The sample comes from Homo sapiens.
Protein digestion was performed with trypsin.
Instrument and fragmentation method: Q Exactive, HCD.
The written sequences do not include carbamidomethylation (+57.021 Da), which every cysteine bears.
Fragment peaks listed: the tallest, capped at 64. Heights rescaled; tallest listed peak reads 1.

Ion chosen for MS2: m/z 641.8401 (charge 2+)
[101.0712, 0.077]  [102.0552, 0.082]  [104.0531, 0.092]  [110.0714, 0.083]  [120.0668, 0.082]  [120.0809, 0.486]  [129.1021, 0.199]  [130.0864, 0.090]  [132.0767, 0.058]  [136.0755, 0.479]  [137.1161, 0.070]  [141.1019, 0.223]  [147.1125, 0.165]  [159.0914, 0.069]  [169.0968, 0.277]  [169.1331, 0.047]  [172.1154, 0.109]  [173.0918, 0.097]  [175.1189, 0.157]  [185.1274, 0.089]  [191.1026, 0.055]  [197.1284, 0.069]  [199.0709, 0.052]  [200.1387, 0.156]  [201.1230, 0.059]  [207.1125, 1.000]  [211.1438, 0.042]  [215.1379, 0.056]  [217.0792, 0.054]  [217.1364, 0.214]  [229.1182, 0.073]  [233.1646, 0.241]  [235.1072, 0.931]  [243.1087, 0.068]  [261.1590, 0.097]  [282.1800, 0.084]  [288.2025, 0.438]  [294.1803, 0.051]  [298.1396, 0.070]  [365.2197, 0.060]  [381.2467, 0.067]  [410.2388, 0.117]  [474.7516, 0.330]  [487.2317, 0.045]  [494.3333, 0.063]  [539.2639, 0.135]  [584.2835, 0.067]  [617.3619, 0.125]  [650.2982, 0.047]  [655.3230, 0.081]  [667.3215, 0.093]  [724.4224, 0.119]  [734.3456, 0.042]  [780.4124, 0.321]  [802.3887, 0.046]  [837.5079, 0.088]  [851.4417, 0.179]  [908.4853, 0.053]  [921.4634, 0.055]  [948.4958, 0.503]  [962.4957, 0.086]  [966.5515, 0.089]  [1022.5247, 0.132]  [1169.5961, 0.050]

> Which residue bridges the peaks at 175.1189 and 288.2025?
A residue mass of 113.0841, that of leucine or isoleucine (L/I), matches the observed gap of 113.0836.

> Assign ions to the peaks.
- y1, 175.1189
- y2, 288.2025
- y5, 617.3619
- y7, 908.4853
- y8, 1022.5247
- y9, 1169.5961
- b2, 261.1590
- a2, 233.1646
- imm(Q), 101.0712
- imm(F), 120.0809
- imm(Y), 136.0755

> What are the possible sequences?
IFNQYTLDLR (very strong)

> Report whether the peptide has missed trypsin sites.
The peptide contains none.